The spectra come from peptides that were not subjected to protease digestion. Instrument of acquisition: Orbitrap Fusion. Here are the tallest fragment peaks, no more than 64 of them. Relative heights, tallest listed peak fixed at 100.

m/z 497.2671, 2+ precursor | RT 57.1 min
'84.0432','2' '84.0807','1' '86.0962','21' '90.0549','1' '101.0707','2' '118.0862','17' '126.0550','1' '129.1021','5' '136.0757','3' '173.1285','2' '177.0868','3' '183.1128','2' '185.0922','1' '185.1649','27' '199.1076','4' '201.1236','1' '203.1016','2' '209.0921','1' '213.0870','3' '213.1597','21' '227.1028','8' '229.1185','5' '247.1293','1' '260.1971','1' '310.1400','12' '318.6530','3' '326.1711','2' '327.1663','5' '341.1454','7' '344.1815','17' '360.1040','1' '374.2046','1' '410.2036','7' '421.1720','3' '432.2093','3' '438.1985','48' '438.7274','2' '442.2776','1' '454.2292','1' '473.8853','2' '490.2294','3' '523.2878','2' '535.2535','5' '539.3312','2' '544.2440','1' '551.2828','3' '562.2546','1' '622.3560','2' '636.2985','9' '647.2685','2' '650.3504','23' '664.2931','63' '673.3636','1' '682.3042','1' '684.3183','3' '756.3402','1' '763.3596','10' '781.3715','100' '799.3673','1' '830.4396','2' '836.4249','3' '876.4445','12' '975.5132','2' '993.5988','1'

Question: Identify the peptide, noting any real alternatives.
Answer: {"LVPPDQPEV": 0.99}

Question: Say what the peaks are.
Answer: imm. E-H2O at 84.0432 | imm. L/I at 86.0962 | imm. Q at 101.0707 | y1 at 118.0862 | PD-CO internal at 185.0922 | a2 at 185.1649 | PE-CO internal at 199.1076 | PE-H2O internal at 209.0921 | PD internal at 213.0870 | b2 at 213.1597 | PE internal at 227.1028 | y2-H2O at 229.1185 | y2 at 247.1293 | PPD internal at 310.1400 | y3-H2O at 326.1711 | PDQ internal at 341.1454 | y3 at 344.1815 | PPDQ internal at 438.1985 | y4-H2O at 454.2292 | PPDQP internal at 535.2535 | a6 at 622.3560 | b6 at 650.3504 | PPDQPE internal at 664.2931 | y6 at 684.3183 | y7-H2O at 763.3596 | y7 at 781.3715 | b8 at 876.4445

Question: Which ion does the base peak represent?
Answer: m/z 781.3715 is identified as y7, representing the last 7 residues (PPDQPEV), charge 1+.